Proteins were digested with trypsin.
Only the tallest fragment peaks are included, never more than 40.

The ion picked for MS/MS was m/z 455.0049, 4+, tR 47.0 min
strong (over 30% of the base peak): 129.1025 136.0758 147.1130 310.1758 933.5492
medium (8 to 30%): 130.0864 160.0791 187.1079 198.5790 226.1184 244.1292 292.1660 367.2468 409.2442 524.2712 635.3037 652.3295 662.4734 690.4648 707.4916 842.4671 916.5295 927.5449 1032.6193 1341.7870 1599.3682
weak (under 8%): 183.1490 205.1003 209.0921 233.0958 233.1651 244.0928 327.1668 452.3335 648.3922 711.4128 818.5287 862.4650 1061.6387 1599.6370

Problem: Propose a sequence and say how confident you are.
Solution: MTDKPLRIPLQDVYK (prob. 0.99)

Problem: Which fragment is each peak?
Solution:
y1-H2O	129.1025
Imm-Y	136.0758
y2	310.1758
y1	147.1130
y1-NH3	130.0864
y4	524.2712
y5-NH3	635.3037
y11	1341.7870
int. PLRIPL	690.4648
y3	409.2442
y5	652.3295
y2-H2O	292.1660
int. DK	244.1292
int. PLR	367.2468
a2	205.1003
int. QD	244.0928
y7	862.4650
b2	233.0958